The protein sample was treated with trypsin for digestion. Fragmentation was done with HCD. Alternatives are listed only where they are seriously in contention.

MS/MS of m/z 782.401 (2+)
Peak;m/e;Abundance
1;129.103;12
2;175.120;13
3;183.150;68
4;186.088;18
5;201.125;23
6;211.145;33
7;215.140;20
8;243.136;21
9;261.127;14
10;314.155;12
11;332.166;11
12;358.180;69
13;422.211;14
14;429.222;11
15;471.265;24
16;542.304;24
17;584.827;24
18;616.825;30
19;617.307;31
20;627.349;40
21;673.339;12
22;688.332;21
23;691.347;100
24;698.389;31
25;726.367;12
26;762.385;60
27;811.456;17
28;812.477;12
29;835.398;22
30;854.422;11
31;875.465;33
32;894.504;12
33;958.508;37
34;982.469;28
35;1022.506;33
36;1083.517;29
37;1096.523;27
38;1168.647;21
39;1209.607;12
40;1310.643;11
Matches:
1. LSMPIMISPTAM(+15.99)QK (strong)
2. LSMPIM(+15.99)ISPTAMQK (very weak)
The doubt is over which residue is modified.
Chemical formula: C67H118N16O20S3 | Calculated monoisotopic mass: 1562.7870 Da | Cleavages seen: 7 of 13 | Order not fixed by the main ion series: L1-S2, I7-S8, P9-A11, M12-K14
Assignments (best match):
129.10  y1-18
201.13  b2
314.16  b3-18
332.17  b3
422.21  y3
429.22  b4
542.30  b5
584.83  y11-64^2
616.83  y11^2
627.35  y6-64
673.34  b6
691.35  y6
958.51  y9-64
1022.51  y9
1168.65  y11-64